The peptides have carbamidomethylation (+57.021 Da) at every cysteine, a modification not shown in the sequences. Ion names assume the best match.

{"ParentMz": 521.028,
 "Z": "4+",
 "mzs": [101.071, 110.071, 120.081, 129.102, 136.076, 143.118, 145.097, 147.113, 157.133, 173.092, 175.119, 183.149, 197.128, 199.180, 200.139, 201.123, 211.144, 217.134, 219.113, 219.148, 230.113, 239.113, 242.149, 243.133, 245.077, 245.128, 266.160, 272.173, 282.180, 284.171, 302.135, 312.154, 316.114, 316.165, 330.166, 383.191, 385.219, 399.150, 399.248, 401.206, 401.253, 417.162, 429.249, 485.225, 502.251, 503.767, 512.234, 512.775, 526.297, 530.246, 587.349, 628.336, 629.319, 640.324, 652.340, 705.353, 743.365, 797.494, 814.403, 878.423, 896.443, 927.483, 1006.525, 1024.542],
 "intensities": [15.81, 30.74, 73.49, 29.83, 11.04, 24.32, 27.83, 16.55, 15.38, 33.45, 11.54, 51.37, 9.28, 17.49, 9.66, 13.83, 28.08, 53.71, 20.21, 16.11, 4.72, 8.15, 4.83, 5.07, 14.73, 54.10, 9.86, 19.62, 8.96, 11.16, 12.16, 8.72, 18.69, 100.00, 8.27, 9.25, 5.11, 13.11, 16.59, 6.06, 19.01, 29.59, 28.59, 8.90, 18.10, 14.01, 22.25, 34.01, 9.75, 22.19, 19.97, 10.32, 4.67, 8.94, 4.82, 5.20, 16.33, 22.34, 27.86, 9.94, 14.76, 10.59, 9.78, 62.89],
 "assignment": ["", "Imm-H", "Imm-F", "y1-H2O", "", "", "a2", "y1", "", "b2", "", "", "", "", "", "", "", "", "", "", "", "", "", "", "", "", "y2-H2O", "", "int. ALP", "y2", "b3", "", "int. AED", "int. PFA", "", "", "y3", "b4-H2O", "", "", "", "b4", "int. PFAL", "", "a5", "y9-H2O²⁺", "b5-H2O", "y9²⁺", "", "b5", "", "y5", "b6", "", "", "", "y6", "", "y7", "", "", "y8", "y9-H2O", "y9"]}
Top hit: TAEDLVPFALPLADDKTHK, probability 99%
Modified residues: none; Calculated mass: 2080.0841 Da; Intensity explained: 55%; Bonds covered: 13 of 18; Observed mass: 2080.083 Da

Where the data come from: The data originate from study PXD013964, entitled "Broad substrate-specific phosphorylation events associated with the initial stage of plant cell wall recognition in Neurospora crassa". The sample was sourced from Neurospora crassa. Conditions of this sample: strain: FGSC 2489; genotype: wild type; medium: Vogel's salts, pre-grown on 2% sucrose; treatment: glucomannodextrins; dose: 2 mM; time: 2 minute. Digestion enzyme: trypsin. The spectra were recorded on Q Exactive.